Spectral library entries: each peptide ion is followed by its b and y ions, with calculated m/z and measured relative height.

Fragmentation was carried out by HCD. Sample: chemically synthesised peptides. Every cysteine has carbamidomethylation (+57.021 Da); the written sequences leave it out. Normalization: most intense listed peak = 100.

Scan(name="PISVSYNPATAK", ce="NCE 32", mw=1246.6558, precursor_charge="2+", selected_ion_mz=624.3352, data={147.11: (4, "y_1"), 211.14: (44, "b_2"), 218.15: (6, "y_2"), 298.18: (28, "b_3"), 319.20: (9, "y_3"), 397.24: (4, "b_4"), 484.28: (2, "b_5"), 487.29: (42, "y_5"), 601.33: (12, "y_6"), 761.38: (3, "b_7"), 764.39: (13, "y_7"), 851.43: (43, "y_8"), 950.49: (17, "y_9"), 1037.53: (100, "y_10"), 1150.61: (12, "y_11")})

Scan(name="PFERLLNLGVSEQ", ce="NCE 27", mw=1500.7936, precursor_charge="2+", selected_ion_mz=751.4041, data={147.08: (100, "y_1"), 245.13: (5, "b_2"), 276.12: (19, "y_2"), 363.15: (58, "y_3"), 374.17: (4, "b_3"), 435.75: (5, "b_7^2+"), 462.22: (7, "y_4"), 492.29: (6, "b_8^2+"), 519.24: (19, "y_5"), 520.80: (31, "b_9^2+"), 530.27: (8, "b_4"), 570.33: (21, "b_10^2+"), 613.85: (17, "b_11^2+"), 632.33: (15, "y_6"), 643.36: (9, "b_5"), 678.37: (14, "b_12^2+"), 746.37: (12, "y_7"), 756.44: (39, "b_6"), 859.45: (2, "y_8"), 870.48: (30, "b_7"), 983.57: (45, "b_8"), 1040.59: (33, "b_9"), 1128.64: (3, "y_10"), 1139.66: (99, "b_10"), 1226.69: (31, "b_11"), 1257.68: (7, "y_11"), 1355.73: (39, "b_12"), 1404.75: (3, "y_12")})

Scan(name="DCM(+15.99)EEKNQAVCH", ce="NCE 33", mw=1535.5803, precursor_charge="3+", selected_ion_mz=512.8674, data={156.08: (100, "y_1"), 208.09: (2, "y_3^2+"), 243.61: (2, "y_4^2+"), 276.06: (44, "b_2"), 307.64: (2, "y_5^2+"), 316.11: (76, "y_2"), 364.66: (2, "y_6^2+"), 405.14: (2, "b_6^2+"), 415.18: (43, "y_3"), 423.10: (14, "b_3"), 428.71: (18, "y_7^2+"), 462.17: (10, "b_7^2+"), 486.21: (51, "y_4"), 493.23: (13, "y_8^2+"), 526.19: (5, "b_8^2+"), 552.14: (8, "b_4"), 557.75: (18, "y_9^2+"), 561.71: (3, "b_9^2+"), 614.27: (12, "y_5"), 631.27: (51, "y_10^2+"), 681.19: (6, "b_5"), 711.28: (5, "y_11^2+"), 728.31: (14, "y_6"), 809.28: (2, "b_6"), 856.41: (4, "y_7"), 923.32: (3, "b_7"), 985.45: (2, "y_8")})

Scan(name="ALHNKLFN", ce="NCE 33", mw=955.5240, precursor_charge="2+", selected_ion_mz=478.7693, data={133.06: (76, "y_1"), 185.13: (16, "b_2"), 261.16: (15, "y_4^2+"), 280.13: (34, "y_2"), 322.19: (40, "b_3"), 339.21: (15, "b_6^2+"), 386.71: (100, "y_6^2+"), 393.21: (5, "y_3"), 436.23: (22, "b_4"), 443.25: (13, "y_7^2+"), 521.31: (20, "y_4"), 564.33: (24, "b_5"), 635.35: (39, "y_5"), 677.41: (26, "b_6"), 772.41: (32, "y_6"), 824.48: (7, "b_7")})

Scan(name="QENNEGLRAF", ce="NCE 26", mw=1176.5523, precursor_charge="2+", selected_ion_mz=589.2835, data={166.09: (25, "y_1"), 237.12: (21, "y_2"), 258.11: (20, "b_2"), 372.15: (4, "b_3"), 393.22: (54, "y_3"), 460.73: (5, "y_8^2+"), 471.23: (7, "b_8^2+"), 506.31: (18, "y_4"), 506.74: (18, "b_9^2+"), 563.33: (100, "y_5"), 615.24: (5, "b_5"), 692.37: (35, "y_6"), 806.42: (27, "y_7"), 920.46: (62, "y_8"), 1049.50: (10, "y_9")})